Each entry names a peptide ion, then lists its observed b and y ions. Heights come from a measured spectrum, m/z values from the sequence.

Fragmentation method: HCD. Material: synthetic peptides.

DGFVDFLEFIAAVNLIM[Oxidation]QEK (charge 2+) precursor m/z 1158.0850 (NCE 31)
320.124 = 8901 "b3"
404.214 = 2400 "y3"
419.193 = 2900 "b4"
534.219 = 2800 "b5"
551.249 = 8901 "y4"
664.333 = 3799 "y5"
681.288 = 3000 "b6"
777.417 = 2200 "y6"
794.372 = 2600 "b7"
891.460 = 7002 "y7"
923.415 = 3601 "b8"
990.529 = 4500 "y8"
1061.566 = 6499 "y9"
1070.483 = 2900 "b9"
1132.603 = 10000 "y10"
1183.567 = 800 "b10"
1245.687 = 5298 "y11"
1392.755 = 3401 "y12"
1521.798 = 2800 "y13"

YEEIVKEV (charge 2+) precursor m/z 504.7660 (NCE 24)
118.086 = 900 "y1"
247.129 = 500 "y2"
293.113 = 7998 "b2"
375.224 = 2600 "y3"
422.156 = 2800 "b3"
423.234 = 200 "y7^2"
446.227 = 1000 "b7^2"
474.292 = 2600 "y4"
535.240 = 1100 "b4"
587.376 = 2300 "y5"
634.308 = 900 "b5"
716.419 = 10000 "y6"
762.403 = 300 "b6"
845.461 = 2400 "y7"
891.446 = 1500 "b7"

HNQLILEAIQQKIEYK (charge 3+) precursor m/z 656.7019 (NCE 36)
147.113 = 3401 "y1"
252.109 = 3101 "b2"
303.672 = 700 "b5^2"
310.176 = 4399 "y2"
360.214 = 900 "b6^2"
380.168 = 2800 "b3"
439.219 = 1200 "y3"
460.253 = 1400 "b8^2"
493.252 = 6899 "b4"
552.303 = 2100 "y4"
606.336 = 10000 "b5"
680.398 = 1300 "y5"
719.420 = 4199 "b6"
808.456 = 1500 "y6"
848.462 = 3999 "b7"
919.500 = 7402 "b8"
936.515 = 2700 "y7"
1032.584 = 1600 "b9"
1049.599 = 1600 "y8"
1120.636 = 1200 "y9"

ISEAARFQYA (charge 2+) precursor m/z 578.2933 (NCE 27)
201.123 = 6099 "b2"
253.118 = 4299 "y2"
330.166 = 900 "b3"
381.177 = 300 "y3"
401.203 = 1000 "b4"
452.238 = 1400 "b8^2"
478.235 = 400 "y8^2"
521.751 = 300 "y9^2"
528.245 = 300 "y4"
533.769 = 500 "b9^2"
628.341 = 1700 "b6"
684.346 = 1200 "y5"
755.383 = 3401 "y6"
775.410 = 1600 "b7"
826.421 = 4800 "y7"
903.468 = 7402 "b8"
955.463 = 7998 "y8"
1042.495 = 10000 "y9"
1066.532 = 300 "b9"

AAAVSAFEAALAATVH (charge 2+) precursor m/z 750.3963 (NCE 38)
143.081 = 5601 "b2"
156.077 = 6499 "y1"
214.119 = 10000 "b3"
255.145 = 2200 "y2"
313.187 = 1000 "b4"
356.193 = 2100 "y3"
400.219 = 500 "b5"
427.230 = 2100 "y4"
471.256 = 300 "b6"
498.267 = 1899 "y5"
611.351 = 1000 "y6"
682.388 = 800 "y7"
747.367 = 200 "b8"
753.425 = 900 "y8"
818.404 = 100 "b9"
882.468 = 500 "y9"
1029.536 = 600 "y10"
1100.573 = 300 "y11"
1187.605 = 600 "y12"

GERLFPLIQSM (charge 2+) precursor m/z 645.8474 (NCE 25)
150.058 = 1600 "y1"
237.090 = 5298 "y2"
343.172 = 200 "b3"
350.692 = 400 "b6^2"
365.149 = 2900 "y3"
407.235 = 1100 "b7^2"
456.257 = 500 "b4"
463.777 = 2500 "b8^2"
478.233 = 600 "y4"
527.806 = 2600 "b9^2"
571.322 = 2800 "b10^2"
603.325 = 5498 "b5"
688.370 = 3101 "y6"
700.378 = 200 "b6"
813.462 = 5298 "b7"
835.438 = 300 "y7"
926.546 = 10000 "b8"
1054.604 = 6602 "b9"
1141.636 = 600 "b10"

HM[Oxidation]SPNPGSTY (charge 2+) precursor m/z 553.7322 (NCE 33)
182.081 = 6299 "y1"
283.129 = 7202 "y2"
292.118 = 1000 "b5^2"
340.645 = 1000 "b6^2"
369.155 = 2600 "b7^2"
370.161 = 500 "y3"
469.186 = 900 "b4"
524.235 = 4500 "y5"
583.229 = 10000 "b5"
737.304 = 3999 "b7"
824.336 = 2900 "b8"
925.383 = 500 "b9"

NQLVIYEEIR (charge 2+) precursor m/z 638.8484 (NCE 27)
175.119 = 600 "y1"
243.109 = 9600 "b2"
288.203 = 800 "y2"
356.193 = 6802 "b3"
417.246 = 500 "y3"
455.261 = 2200 "b4"
546.288 = 1200 "y4"
568.345 = 400 "b5"
709.352 = 5000 "y5"
822.436 = 10000 "y6"
921.504 = 9302 "y7"
1034.588 = 8101 "y8"

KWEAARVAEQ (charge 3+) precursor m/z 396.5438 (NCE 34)
147.076 = 9308 "y1"
315.182 = 2414 "b2"
371.703 = 10000 "b6^2"
421.238 = 3104 "b7^2"
444.224 = 2069 "b3"
456.756 = 4829 "b8^2"
515.261 = 1034 "b4"
521.277 = 2069 "b9^2"
586.298 = 690 "b5"
742.399 = 345 "b6"
744.400 = 2069 "y7"
912.505 = 690 "b8"

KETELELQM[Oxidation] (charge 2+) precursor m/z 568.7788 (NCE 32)
166.053 = 10000 "y1"
258.145 = 800 "b2"
294.112 = 1700 "y2"
359.193 = 600 "b3"
407.196 = 700 "y3"
488.235 = 900 "b4"
601.319 = 1899 "b5"
730.362 = 3799 "b6"
843.446 = 2300 "b7"
971.504 = 1100 "b8"